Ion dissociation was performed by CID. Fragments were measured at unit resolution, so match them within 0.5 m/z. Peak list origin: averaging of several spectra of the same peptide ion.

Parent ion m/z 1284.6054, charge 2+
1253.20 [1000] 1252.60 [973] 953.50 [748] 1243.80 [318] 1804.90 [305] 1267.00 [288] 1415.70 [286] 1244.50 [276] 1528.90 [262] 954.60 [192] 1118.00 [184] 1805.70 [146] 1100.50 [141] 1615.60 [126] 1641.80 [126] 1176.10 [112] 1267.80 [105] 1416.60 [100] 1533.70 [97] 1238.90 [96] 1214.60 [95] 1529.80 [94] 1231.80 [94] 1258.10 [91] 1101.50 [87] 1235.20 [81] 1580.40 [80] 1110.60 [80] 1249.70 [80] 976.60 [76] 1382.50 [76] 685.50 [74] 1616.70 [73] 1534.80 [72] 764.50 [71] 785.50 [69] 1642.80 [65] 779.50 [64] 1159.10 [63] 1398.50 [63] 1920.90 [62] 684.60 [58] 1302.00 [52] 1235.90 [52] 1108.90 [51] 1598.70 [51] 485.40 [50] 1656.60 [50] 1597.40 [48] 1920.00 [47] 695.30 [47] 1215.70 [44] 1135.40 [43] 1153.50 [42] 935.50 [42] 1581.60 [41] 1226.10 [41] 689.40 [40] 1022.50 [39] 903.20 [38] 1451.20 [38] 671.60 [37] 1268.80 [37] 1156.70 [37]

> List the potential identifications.
M[+15.9949]ADTLTDYLLNSNFPATSIHGDR 99%

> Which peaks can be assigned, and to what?
785.50: y7 | 903.20: y16^2+ | 935.50: y9-H2O | 953.50: y9 | 954.60: y9 isotope | 1022.50: b9-H2O | 1100.50: y10 | 1101.50: y10 isotope | 1118.00: y20^2+ | 1135.40: b10-H2O | 1153.50: b10 | 1214.60: y11 | 1215.70: y11 isotope | 1249.70: b11-H2O | 1415.70: y13 | 1416.60: y13 isotope | 1528.90: y14 | 1529.80: y14 isotope | 1598.70: b14-NH3 | 1615.60: b14 | 1616.70: b14 isotope | 1641.80: y15 | 1642.80: y15 isotope | 1804.90: y16 | 1920.00: y17 | 1920.90: y17 isotope

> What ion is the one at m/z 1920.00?
Identity of m/z 1920.00: y17 - the last 17 residues (DYLLNSNFPATSIHGDR), charge 1+.

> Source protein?
ATP-dependent RNA helicase ded1 (ded1, O13370), residues 442 to 464.

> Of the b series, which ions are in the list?
b10 and b14.